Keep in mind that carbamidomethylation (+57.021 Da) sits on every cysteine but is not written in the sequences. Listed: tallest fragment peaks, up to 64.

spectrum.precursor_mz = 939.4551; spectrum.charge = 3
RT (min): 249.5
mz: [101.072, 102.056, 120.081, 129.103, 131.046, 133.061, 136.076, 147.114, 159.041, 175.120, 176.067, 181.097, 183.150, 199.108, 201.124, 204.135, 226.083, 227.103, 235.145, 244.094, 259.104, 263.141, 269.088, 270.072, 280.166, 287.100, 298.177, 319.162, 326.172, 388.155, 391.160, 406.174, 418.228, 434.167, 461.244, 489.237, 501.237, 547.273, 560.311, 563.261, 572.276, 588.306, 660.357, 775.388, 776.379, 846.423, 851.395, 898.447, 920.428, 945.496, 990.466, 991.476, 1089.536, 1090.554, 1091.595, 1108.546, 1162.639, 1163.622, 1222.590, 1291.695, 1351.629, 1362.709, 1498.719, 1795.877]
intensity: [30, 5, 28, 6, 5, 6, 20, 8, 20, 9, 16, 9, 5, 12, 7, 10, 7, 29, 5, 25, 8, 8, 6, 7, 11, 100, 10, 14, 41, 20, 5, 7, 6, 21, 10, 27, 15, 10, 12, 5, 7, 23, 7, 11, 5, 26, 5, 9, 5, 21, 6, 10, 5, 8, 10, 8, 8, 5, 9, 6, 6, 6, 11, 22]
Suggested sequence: [Carbamyl]-DQFPEVYVPTVFENYVADIEVDGK
Match probability: 99%
Other contenders: none
Modifications: carbamylation on the N-terminus; Chemical formula: C129H186N28O43; Theoretical neutral mass: 2815.3229 Da; Share of listed intensity explained: 80%; Precursor neutral mass: 2815.343 Da; Residues the ladder does not order: P4-V8, P9-V11
Peak assignments:
ion	m/z
imm Q	101.072
imm E	102.056
imm F	120.081
y1-H2O	129.103
a1	131.046
imm Y	136.076
y1	147.114
b1	159.041
internal PT-H2O	181.097
internal PT	199.108
internal TV	201.124
y2	204.135
internal EN-H2O	226.083
internal PE	227.103
internal VY-CO	235.145
internal EN	244.094
a2	259.104
internal VY	263.141
b2-H2O	269.088
b2-NH3	270.072
internal VPT-H2O	280.166
b2	287.100
internal VPT	298.177
y3	319.162
internal PEV	326.172
internal FEN	391.160
a3	406.174
y4	418.228
b3	434.167
internal YVPT	461.244
internal PEVY	489.237
y5	547.273
internal PEVYV	588.306
y6	660.357
y7	775.388
y8	846.423
y16^2	898.447
y9	945.496
y10-H2O	1090.554
y10	1108.546
y11	1222.590
y12	1351.629
y13	1498.719
y16	1795.877

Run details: Source organism: Homo sapiens. Digested with trypsin. The data were collected using HCD fragmentation.